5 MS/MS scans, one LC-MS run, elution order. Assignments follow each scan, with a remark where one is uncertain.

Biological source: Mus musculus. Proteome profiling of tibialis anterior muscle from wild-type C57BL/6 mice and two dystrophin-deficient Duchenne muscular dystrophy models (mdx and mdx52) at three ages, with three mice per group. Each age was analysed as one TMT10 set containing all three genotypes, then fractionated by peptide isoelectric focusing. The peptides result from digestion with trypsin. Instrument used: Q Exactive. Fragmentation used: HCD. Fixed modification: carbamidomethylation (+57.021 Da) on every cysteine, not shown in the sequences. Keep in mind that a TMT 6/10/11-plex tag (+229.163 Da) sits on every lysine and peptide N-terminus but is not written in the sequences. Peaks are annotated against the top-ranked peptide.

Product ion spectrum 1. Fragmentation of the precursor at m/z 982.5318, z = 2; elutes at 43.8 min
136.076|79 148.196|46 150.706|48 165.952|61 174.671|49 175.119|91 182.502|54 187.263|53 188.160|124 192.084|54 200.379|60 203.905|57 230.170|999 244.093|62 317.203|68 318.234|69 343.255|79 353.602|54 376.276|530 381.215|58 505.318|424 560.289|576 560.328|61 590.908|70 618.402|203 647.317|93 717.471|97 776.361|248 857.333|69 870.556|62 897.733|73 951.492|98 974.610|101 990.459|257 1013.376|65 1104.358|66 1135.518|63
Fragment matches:
376.276 → y1
505.318 → y2
618.402 → y3
717.471 → y4
974.610 → y7
317.203 → b1
560.289 → b3
647.317 → b4
776.361 → b5
990.459 → b7
870.556 → y6-17
244.093 → int(QD)
230.170 → intact tag
Likeliest peptide: SQDSEVDSGIVIEK (0.99)
Taxon: Mus musculus

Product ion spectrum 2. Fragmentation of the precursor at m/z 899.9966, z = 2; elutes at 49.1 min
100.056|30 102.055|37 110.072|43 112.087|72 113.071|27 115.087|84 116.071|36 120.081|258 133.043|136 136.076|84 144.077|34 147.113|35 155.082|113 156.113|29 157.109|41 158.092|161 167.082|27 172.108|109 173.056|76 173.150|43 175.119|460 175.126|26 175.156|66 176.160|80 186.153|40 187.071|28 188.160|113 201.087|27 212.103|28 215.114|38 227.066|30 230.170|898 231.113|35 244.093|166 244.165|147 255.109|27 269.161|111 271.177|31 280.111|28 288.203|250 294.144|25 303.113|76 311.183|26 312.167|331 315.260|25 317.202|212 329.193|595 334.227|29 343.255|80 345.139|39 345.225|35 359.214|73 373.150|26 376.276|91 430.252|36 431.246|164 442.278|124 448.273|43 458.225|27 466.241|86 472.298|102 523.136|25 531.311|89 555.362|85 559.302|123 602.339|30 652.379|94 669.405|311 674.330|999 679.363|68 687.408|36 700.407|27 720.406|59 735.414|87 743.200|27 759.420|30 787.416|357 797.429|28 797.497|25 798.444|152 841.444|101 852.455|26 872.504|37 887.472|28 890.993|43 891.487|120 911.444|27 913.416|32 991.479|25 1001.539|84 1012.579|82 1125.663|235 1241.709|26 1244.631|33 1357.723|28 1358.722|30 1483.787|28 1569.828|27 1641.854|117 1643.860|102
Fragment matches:
175.119 → y1
329.193 → y3
442.278 → y4
555.362 → y5
669.405 → y6
798.444 → y7
1012.579 → y9
1125.663 → y10
317.202 → b1
431.246 → b2
559.302 → b3
674.330 → b4
787.416 → b5
1001.539 → b7
1244.631 → b9
1357.723 → b10
157.109 → y1-18
158.092 → y1-17
215.114 → y2-17
311.183 → y3-18
312.167 → y3-17
652.379 → y6-17
531.311 → a3
759.420 → a5
890.993 → parent-18(2+)
891.487 → parent-17(2+)
155.082 → int(PG)
244.093 → int(QD)
345.139 → int(TEN)
458.225 → int(ITEN)
102.055 → imm. E
112.087 → imm. R-17
230.170 → intact tag
1358.722 → b10 isotope
Likeliest peptide: SNQDLITENLLPGR (0.99)
Taxon: Mus musculus

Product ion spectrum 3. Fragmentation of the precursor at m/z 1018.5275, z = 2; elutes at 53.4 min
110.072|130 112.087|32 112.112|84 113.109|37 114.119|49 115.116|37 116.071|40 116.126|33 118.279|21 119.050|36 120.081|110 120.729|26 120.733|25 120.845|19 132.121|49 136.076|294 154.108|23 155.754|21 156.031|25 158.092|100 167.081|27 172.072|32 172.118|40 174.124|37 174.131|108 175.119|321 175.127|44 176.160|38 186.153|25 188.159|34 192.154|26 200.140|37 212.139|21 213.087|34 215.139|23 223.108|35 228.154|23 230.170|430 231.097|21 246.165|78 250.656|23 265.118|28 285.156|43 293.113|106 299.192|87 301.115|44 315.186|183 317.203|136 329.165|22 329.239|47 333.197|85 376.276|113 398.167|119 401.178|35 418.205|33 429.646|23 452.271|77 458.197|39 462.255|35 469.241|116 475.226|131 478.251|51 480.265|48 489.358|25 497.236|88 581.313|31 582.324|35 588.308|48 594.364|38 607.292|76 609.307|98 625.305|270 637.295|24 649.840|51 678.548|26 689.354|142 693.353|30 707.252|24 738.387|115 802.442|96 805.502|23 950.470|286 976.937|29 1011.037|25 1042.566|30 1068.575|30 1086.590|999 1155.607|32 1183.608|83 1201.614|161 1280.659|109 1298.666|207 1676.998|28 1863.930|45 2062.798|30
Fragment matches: none
Likeliest peptide: no peptide assigned

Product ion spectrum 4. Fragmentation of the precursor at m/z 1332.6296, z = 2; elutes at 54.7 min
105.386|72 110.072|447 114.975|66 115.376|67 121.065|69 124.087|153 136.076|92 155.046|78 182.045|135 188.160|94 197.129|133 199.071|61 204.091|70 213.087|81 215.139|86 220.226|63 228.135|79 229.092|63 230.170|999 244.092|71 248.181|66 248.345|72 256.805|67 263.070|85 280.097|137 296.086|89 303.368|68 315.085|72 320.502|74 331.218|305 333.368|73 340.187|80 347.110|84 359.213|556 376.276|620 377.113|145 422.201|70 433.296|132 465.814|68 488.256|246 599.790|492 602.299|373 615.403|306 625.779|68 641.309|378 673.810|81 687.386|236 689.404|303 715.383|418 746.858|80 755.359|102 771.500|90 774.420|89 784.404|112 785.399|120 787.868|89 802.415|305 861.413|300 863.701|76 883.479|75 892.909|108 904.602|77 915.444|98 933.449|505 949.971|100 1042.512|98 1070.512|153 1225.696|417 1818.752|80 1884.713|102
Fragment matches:
280.097 → y2
359.213 → b1
488.256 → b2
602.299 → b3
715.383 → b4
802.415 → b5
933.449 → b6
1070.512 → b7
263.070 → y2-17
377.113 → y3-17
784.404 → b5-18
915.444 → b6-18
892.909 → b13-18(2+)
331.218 → a1
687.386 → a4
774.420 → a5
110.072 → imm. H
230.170 → intact tag
Likeliest peptide: EENLSMHQM(+15.99)LDQTLLELNNM(+15.99) (0.90)

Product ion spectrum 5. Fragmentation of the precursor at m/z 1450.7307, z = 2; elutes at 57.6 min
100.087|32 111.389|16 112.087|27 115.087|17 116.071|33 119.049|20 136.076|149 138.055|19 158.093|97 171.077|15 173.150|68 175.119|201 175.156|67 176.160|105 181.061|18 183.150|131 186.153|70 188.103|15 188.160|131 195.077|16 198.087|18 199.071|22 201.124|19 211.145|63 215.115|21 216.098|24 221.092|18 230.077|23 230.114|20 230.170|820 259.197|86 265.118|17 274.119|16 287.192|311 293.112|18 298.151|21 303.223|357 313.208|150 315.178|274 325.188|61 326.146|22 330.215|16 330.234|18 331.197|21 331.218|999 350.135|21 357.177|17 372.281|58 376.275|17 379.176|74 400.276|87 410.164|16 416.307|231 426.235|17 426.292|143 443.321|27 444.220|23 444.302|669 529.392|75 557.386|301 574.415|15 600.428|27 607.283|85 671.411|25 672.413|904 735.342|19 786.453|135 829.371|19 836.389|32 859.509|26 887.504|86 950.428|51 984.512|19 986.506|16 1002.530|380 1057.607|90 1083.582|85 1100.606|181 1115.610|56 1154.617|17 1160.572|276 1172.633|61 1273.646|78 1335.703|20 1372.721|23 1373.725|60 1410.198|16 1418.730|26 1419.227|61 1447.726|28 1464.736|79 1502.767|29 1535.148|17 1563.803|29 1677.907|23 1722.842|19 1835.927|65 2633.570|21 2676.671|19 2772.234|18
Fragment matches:
175.119 → y1
379.176 → y3
331.218 → b1
444.302 → b2
557.386 → b3
672.413 → b4
786.453 → b5
887.504 → b6
1002.530 → b7
1115.610 → b8
1172.633 → b9
1335.703 → b10
1464.736 → b11
1563.803 → b12
158.093 → y1-17
315.178 → y3-64
444.220 → y4-64
607.283 → y5-64
735.342 → y6-64
836.389 → y7-64
950.428 → y8-64
1160.572 → y10-64
1273.646 → y11-64
1372.721 → y12-64
426.292 → b2-18
984.512 → b7-18
1154.617 → b9-18
1447.726 → b11-17
303.223 → a1
416.307 → a2
529.392 → a3
859.509 → a6
1418.730 → parent-64(2+)
183.150 → int(LP-28)
188.103 → int(NT-28)
198.087 → int(NT-18)
211.145 → int(LP)
216.098 → int(NT)
221.092 → int(GY)
230.077 → int(DN)
230.114 → int(TQ)
265.118 → int(YE-28)
293.112 → int(YE)
325.188 → int(PIN)
350.135 → int(GYE)
426.235 → int(PINT)
112.087 → imm. R-17
136.076 → imm. Y
230.170 → intact tag
1419.227 → parent-64(2+) isotope
Likeliest peptide: TIIDNTDLGYEVLPINTQYEGM(+15.99)R (0.99)
Taxon: Mus musculus